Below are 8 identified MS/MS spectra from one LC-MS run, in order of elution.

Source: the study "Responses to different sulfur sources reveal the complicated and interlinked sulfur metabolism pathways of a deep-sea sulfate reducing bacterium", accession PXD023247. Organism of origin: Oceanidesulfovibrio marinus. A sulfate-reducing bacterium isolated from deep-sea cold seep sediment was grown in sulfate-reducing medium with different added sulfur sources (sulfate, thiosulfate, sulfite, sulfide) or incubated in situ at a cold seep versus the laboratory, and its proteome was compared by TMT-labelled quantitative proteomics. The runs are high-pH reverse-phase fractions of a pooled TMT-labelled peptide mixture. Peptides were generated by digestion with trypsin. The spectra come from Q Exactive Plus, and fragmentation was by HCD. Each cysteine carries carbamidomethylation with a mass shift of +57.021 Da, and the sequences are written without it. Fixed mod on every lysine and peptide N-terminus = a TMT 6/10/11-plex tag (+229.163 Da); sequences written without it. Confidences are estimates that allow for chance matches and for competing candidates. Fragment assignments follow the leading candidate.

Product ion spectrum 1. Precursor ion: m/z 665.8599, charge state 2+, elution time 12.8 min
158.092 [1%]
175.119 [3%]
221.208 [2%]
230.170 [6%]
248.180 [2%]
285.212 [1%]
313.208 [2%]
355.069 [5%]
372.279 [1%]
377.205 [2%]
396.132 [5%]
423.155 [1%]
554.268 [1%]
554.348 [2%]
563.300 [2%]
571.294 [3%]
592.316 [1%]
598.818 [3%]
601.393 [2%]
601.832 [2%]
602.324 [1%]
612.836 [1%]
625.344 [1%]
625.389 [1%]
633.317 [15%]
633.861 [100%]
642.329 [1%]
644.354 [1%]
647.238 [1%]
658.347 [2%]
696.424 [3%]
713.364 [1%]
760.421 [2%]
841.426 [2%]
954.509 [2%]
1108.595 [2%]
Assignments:
y1: 175.119
y6: 571.294
y7: 642.329
y8: 713.364
y9: 841.426
y10: 954.509
b1: 377.205
b5: 760.421
y1-17: 158.092
y6-17: 554.268
b3-64: 554.348
b4-64: 625.389
b5-64: 696.424
precursor-64^2: 633.861
tag ion: 230.170
Possible peptides:
* M[Oxidation]LQAAPQGGGR, high

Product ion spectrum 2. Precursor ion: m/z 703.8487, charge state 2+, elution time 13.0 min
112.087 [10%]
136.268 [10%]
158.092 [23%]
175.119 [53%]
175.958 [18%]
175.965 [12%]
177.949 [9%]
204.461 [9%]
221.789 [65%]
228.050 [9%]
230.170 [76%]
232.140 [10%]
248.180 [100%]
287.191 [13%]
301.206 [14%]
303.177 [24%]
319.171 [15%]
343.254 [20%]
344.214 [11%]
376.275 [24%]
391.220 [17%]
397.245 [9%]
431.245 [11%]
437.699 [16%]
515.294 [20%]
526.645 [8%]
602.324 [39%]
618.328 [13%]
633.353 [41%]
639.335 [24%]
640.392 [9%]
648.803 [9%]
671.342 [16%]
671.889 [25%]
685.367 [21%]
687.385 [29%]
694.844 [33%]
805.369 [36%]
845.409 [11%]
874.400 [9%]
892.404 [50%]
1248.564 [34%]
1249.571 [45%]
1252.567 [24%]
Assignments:
y1: 175.119
y2: 232.140
y3: 319.171
y5: 515.294
y6: 602.324
y8: 845.409
b1: 287.191
b2: 344.214
b3: 431.245
b6: 805.369
b7: 892.404
y1-17: 158.092
b7-18: 874.400
precursor-18^2: 694.844
Imm-R-17: 112.087
tag ion: 230.170
Possible peptides:
* GGSMNESPVSGR, very high

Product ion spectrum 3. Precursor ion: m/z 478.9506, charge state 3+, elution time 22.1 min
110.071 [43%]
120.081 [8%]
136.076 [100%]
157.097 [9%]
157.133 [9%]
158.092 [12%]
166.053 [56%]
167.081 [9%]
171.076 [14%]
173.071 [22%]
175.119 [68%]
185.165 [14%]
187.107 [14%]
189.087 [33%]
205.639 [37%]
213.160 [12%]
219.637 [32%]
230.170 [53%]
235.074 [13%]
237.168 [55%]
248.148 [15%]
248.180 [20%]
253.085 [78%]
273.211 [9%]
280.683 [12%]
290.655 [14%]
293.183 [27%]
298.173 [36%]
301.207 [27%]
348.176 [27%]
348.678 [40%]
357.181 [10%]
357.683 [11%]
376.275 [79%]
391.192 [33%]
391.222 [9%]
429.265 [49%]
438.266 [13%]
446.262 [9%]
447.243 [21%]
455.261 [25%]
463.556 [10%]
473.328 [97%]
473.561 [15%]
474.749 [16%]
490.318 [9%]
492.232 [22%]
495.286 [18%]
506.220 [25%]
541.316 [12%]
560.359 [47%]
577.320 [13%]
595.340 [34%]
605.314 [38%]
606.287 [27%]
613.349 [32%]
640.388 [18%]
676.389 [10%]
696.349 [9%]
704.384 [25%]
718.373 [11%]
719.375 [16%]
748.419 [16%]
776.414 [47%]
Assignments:
y1: 376.275
y2: 473.328
y2^2: 237.168
y3: 560.359
y3^2: 280.683
y6^2: 455.261
b1: 301.207
b2: 429.265
b4: 613.349
b5: 776.414
y6-18^2: 446.262
b4-18: 595.340
a1: 273.211
a5: 748.419
Imm-Y: 136.076
tag ion: 230.170
Possible peptides:
* AQPSYVSPK, very high

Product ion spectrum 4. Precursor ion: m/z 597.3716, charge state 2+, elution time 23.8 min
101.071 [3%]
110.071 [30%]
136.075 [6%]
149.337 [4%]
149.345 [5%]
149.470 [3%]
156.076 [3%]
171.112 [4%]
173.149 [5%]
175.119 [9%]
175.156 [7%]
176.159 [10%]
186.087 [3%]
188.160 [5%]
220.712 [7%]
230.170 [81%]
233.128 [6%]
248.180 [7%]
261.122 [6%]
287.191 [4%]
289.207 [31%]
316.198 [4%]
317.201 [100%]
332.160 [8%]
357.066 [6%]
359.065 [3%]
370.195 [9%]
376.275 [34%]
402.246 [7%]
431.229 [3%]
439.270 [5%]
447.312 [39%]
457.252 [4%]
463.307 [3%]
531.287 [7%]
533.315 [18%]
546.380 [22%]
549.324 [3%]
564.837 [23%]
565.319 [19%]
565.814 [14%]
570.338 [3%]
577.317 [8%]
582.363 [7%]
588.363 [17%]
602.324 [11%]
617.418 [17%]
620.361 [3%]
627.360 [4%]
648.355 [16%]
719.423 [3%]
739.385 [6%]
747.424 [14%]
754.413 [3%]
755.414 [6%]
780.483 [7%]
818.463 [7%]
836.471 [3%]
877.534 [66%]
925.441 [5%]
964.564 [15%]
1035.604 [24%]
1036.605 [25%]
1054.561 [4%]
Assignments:
y1: 376.275
y2: 447.312
y3: 546.380
y4: 617.418
y5: 780.483
y6: 877.534
y6^2: 439.270
b1: 317.201
b3: 577.317
b4: 648.355
b5: 747.424
b6: 818.463
a1: 289.207
a3: 549.324
a4: 620.361
precursor-18^2: 588.363
int. AV: 171.112
int. PY-28: 233.128
int. PY: 261.122
int. PYA: 332.160
int. PYAV: 431.229
Imm-Y: 136.075
tag ion: 230.170
Possible peptides:
* SPYAVAK, very high

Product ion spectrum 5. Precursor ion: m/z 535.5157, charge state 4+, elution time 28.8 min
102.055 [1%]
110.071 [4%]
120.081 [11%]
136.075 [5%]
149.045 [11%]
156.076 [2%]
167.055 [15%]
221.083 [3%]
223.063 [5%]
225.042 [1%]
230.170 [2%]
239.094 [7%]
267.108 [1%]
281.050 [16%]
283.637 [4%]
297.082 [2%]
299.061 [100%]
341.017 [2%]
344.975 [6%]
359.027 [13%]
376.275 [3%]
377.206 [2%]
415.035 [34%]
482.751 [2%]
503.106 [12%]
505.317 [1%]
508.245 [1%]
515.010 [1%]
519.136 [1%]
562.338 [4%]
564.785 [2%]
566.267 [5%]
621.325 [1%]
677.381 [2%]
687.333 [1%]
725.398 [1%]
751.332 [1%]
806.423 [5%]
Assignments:
y1: 376.275
y2: 505.317
y3: 562.338
y4: 725.398
y7^2: 564.785
y8^2: 621.325
b1: 377.206
b2: 508.245
b4: 751.332
b4-64: 687.333
Imm-E: 102.055
Imm-H: 110.071
Imm-F: 120.081
Imm-Y: 136.075
tag ion: 230.170
Possible peptides:
* M[Oxidation]MQDFIHEHYGEK, high
* MM[Oxidation]QDFIHEHYGEK, very low

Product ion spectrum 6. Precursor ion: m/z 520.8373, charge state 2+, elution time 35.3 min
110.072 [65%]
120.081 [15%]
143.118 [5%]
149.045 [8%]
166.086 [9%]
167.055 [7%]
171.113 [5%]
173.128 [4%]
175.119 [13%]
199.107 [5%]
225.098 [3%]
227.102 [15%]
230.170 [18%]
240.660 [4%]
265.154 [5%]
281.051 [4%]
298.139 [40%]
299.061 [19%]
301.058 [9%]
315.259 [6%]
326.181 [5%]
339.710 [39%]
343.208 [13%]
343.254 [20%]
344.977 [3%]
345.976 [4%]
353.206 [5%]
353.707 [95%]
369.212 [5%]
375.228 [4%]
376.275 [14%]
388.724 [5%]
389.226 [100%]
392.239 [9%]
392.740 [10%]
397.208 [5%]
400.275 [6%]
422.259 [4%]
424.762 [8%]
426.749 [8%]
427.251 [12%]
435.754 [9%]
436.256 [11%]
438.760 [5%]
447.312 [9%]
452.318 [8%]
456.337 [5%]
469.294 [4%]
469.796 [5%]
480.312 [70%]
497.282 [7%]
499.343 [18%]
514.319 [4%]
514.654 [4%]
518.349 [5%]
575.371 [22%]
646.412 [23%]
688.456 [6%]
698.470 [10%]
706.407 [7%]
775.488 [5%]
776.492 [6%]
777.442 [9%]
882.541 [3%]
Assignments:
y1: 175.119
y3: 343.208
b1: 343.254
b2: 456.337
b4: 698.470
y3-17: 326.181
a1: 315.259
tag ion: 230.170
Possible peptides:
* LLIEPAR, high

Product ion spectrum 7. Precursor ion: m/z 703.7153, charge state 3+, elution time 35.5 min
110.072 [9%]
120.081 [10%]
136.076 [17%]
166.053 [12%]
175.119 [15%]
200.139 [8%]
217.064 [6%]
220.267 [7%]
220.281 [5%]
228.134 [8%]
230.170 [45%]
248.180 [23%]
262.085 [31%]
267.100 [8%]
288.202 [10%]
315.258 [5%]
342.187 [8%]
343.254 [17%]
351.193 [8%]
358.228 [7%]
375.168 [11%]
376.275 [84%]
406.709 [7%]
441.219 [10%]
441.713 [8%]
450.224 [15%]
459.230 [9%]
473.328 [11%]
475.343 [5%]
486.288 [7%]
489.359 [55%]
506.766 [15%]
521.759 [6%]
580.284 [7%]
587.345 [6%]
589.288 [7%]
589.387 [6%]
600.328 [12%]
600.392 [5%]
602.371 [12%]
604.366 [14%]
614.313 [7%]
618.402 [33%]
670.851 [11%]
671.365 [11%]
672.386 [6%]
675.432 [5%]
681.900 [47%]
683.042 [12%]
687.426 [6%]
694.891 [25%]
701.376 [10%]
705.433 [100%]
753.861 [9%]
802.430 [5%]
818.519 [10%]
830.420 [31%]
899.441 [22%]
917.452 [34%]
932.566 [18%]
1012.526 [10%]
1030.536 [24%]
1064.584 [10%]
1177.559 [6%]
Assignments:
y1: 376.275
y2: 489.359
y3: 618.402
y4: 705.433
y5: 818.519
y6: 932.566
b1: 358.228
b2: 486.288
b3: 600.328
b4: 701.376
b5: 830.420
b6: 917.452
b7: 1030.536
y3-18: 600.392
y4-18: 687.426
b6-18: 899.441
b7-18: 1012.526
a5: 802.430
int. NL-28: 200.139
int. NL: 228.134
int. M[Oxidation]N: 262.085
int. IM[Oxidation]N: 375.168
tag ion: 230.170
Possible peptides:
* QQNTESIM[Oxidation]NLSELK, very high

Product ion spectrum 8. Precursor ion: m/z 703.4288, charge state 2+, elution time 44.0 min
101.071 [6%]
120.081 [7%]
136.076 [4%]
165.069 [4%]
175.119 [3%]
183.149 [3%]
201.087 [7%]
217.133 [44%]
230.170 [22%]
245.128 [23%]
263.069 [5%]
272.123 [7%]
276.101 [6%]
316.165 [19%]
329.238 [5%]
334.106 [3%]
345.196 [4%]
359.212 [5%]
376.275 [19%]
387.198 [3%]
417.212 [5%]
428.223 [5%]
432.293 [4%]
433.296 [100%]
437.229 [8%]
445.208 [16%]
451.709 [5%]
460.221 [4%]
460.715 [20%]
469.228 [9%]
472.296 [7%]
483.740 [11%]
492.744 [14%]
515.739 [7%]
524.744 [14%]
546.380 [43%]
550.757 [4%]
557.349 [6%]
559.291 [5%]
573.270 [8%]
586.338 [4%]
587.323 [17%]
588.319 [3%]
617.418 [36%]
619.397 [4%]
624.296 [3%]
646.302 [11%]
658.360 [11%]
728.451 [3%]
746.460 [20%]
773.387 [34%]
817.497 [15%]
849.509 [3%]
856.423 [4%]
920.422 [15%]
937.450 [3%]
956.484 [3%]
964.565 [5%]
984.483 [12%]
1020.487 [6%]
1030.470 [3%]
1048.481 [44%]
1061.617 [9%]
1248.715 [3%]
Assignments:
y1: 376.275
y4: 619.397
y6: 849.509
b1: 329.238
b3: 557.349
tag ion: 230.170
Possible peptides:
* VLDMVGVSK, high
Apparently also in the isolation window: EIDADM[Oxidation]QPFAEALGK/3 at m/z 703.70, with y2 433.296, b2 472.296, y3 546.380, b3 587.323, y4 617.418, b4 658.360, y5 746.460, b5 773.387, y6 817.497, b6 920.422, y7 964.565, b7 1048.481, y8 1061.617